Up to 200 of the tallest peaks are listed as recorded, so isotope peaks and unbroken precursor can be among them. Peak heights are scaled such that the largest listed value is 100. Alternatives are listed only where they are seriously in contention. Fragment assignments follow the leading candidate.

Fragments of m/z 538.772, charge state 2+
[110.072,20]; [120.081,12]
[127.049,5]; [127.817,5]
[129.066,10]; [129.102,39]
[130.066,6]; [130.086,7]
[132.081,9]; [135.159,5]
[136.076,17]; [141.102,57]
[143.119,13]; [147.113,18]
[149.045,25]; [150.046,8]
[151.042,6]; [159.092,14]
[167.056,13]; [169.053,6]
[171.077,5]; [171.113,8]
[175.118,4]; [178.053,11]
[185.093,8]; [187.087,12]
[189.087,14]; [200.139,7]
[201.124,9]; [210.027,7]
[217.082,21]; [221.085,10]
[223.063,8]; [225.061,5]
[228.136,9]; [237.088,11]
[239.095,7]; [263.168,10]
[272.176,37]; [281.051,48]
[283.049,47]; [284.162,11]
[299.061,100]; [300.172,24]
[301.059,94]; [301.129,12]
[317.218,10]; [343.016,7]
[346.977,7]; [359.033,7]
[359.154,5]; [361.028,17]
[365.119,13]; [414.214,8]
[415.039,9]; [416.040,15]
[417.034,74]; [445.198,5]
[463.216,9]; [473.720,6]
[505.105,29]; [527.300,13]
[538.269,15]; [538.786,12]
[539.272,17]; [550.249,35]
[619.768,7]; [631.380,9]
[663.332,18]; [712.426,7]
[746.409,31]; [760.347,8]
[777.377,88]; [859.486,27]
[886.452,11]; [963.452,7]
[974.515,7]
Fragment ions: y1-H2O 129.102 | y1-NH3 130.086 | y1 147.113 | immonium W 159.092 | a2 272.176 | b2 300.172 | y3-NH3 359.154 | b3 414.214 | y4 463.216 | y8-NH3²⁺ 473.720 | b4 527.300 | y5 550.249 | y6 663.332 | y7-NH3 760.347 | y7 777.377 | y8 963.452
Sequence: LWNLSSNDK
Confidence: firm
Formula: C47H73N13O16
Explained intensity: 25%
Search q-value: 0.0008
Protein match: Plakophilin-2 (PKP2, Q99959)
Position in protein: 506-514
Taxon: Homo sapiens
Measured neutral mass: 1075.529 Da
Termini: one end was not made by the enzyme

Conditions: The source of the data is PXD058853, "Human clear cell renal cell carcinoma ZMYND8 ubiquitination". Organism: Homo sapiens. Sample conditions: strain: HEK293T; material: cell lysate immunoprecipitate; genotype: overexpression of tagged ZMYND8, ubiquitin and SPOP. Digestion was done with trypsin. Instrument = LTQ Orbitrap Elite. Processing: isotope clusters collapsed and converted to charge 1; other peaks left as measured.